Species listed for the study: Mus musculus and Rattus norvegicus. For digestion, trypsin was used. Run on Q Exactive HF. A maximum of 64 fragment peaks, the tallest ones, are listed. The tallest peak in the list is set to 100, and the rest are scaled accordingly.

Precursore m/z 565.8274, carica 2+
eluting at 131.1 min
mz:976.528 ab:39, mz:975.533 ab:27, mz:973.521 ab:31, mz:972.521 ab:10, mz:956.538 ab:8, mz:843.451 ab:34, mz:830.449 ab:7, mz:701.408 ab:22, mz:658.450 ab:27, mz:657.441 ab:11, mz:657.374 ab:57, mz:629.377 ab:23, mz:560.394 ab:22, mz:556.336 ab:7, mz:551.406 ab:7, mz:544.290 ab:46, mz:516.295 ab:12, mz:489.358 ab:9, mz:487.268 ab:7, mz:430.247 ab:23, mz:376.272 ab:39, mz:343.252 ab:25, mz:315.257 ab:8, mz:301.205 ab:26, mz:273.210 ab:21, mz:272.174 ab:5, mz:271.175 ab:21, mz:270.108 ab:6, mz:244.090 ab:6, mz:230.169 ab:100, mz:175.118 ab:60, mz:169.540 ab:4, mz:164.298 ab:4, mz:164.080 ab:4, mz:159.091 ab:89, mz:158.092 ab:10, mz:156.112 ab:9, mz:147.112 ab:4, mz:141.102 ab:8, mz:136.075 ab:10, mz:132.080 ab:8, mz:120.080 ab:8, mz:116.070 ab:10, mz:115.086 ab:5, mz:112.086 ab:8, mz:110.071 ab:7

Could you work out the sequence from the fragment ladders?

Given a precursor m/z of 565.8274 and a charge of 2+, the neutral mass equals 1129.640 Da.

y-ion series, C-terminus onward, starting at 19.018 (water plus a proton):
y1 175.118: +156.100 = R
y ion 701.408: +526.290 = a gap (residues unknown)
y ion 830.449: +129.041 = E
Intact peptide (MH+) less the final y ion: 300.20 = A with the terminal +229.16

In the b series, reading runs from the N-terminus and begins at a proton (1.007):
b1 301.205: +300.198 = A with the terminal +229.16
b2 430.247: +129.042 = E
b3 487.268: +57.021 = G
b4 544.290: +57.022 = G
b5 657.374: +113.084 = L/I
b6 843.451: +186.077 = W
b7 956.538: +113.087 = L/I
Gap from the last b ion to MH+ - H2O: 156.10 = R

Calculated mass 1129.645 Da; matched peptide [+229.1629]-AEGGLWLR. The mass differences alone cannot distinguish L from I.

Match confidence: 0.99
What each peak is:
175.118  y1
701.408  y6
830.449  y7
301.205  b1
430.247  b2
487.268  b3
544.290  b4
657.374  b5
843.451  b6
956.538  b7
158.092  y1-NH3
271.175  y2-NH3
273.210  a1
516.295  a4
629.377  a5
244.090  int EGG
112.086  immonium R-NH3
159.091  immonium W
230.169  tag ion